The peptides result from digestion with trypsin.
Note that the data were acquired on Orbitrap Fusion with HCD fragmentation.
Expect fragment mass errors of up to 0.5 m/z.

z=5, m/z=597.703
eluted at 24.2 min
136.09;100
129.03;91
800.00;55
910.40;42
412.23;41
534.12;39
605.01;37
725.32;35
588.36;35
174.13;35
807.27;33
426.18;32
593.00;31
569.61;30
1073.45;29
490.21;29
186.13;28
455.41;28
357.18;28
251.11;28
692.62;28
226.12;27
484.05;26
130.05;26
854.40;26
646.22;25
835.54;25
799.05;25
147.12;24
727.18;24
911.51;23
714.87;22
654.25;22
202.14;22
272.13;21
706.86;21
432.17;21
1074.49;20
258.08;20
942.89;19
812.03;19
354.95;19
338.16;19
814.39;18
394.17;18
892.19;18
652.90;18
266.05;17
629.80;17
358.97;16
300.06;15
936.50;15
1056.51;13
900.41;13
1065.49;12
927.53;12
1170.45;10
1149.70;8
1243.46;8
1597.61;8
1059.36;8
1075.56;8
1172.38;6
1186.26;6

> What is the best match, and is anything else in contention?
NSSYVHGGLDATGKPQEAVYGQAEIHKK - secure, 99%

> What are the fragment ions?
- y1-H2O, 129.03
- imm. Y, 136.09
- y1, 147.12
- a2, 174.13
- b2, 202.14
- y2-NH3, 258.08
- b3-NH3, 272.13
- y3-H2O, 394.17
- y3, 412.23
- b5-NH3, 534.12
- b18³⁺, 605.01
- y5, 654.25
- b20³⁺, 692.62
- y6, 725.32
- b7-H2O, 727.18
- b16²⁺, 807.27
- y23³⁺, 812.03
- y7-H2O, 835.54
- y15-H2O²⁺, 854.40
- y16²⁺, 892.19
- y8, 910.40
- y8 iso1, 911.51
- y17²⁺, 942.89
- y9-NH3, 1056.51
- y9, 1073.45
- y9 iso1, 1074.49
- y10, 1172.38
- y11, 1243.46
- y14, 1597.61

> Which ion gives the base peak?
m/z 136.09 corresponds to imm. Y, i.e. the immonium ion of tyrosine.